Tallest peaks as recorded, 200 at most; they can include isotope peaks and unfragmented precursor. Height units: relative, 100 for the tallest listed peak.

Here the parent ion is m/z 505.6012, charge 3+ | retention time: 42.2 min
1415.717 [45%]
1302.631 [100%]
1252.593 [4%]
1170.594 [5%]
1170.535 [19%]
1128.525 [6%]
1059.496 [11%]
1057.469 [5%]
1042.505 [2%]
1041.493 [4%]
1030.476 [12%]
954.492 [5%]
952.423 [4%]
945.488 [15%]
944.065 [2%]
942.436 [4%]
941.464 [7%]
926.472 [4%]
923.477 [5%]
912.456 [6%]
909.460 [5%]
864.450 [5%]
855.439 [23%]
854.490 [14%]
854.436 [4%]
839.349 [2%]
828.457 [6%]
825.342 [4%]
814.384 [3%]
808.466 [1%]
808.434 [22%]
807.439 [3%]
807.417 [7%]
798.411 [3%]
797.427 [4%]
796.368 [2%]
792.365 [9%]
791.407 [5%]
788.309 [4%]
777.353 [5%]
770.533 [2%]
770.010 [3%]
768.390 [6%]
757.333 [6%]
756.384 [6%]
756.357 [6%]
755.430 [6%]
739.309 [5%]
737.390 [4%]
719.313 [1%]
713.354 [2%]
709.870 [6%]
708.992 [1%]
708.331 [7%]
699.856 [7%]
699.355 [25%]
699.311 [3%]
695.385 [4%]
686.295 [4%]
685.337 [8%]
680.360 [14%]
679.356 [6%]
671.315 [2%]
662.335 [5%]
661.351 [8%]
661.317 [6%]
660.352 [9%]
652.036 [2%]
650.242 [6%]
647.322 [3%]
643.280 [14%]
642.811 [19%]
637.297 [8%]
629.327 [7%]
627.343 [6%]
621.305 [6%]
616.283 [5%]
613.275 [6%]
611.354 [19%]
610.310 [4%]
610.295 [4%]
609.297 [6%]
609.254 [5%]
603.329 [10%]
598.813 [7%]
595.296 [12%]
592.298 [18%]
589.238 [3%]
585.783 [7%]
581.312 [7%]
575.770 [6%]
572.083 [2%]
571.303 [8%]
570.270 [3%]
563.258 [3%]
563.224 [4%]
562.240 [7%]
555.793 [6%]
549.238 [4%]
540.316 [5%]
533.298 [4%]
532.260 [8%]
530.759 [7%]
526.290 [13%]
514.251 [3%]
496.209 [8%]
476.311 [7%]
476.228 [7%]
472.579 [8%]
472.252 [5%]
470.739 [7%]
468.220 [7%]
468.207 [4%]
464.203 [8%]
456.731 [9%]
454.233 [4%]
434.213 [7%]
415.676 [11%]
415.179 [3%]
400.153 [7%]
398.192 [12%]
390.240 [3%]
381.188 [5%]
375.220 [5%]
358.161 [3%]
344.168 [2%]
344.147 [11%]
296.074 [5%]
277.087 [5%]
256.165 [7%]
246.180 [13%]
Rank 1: VLDKDHFGLDEVK, 99%
PTMs: none
Monoisotopic mass: 1513.7777 Da
Backbone bonds with an ion: 9 of 12
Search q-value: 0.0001
Source protein: Lon protease (lon, A5FG89)
Location: 353-365
Protein's organism: Flavobacterium johnsoniae
Order not fixed by the main ion series: D3-K4, L9-D10, V12-K13
Fragment annotation: 246.18 y2, 358.16 LDE internal, 375.22 y3, 381.19 KDH internal, 415.18 GLDE internal, 456.73 b8^2, 496.21 DKDH internal, 571.30 b5, 585.78 y10-NH3^2, 603.33 y5, 642.81 y11-H2O^2, 660.35 y6, 699.36 y12-H2O^2, 699.86 y12-H2O^2 M+1, 807.42 y7, 855.44 b7, 912.46 b8, 926.47 y8-H2O, 1041.49 y9-H2O, 1042.51 y9-H2O M+1, 1059.50 y9, 1170.59 y10-NH3, 1252.59 b11-NH3, 1302.63 y11, 1415.72 y12

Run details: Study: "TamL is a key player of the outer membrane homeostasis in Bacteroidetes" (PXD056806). Species sampled: Flavobacterium johnsoniae. Proteins were proteolysed with trypsin. Acquisition was done on timsTOF Pro.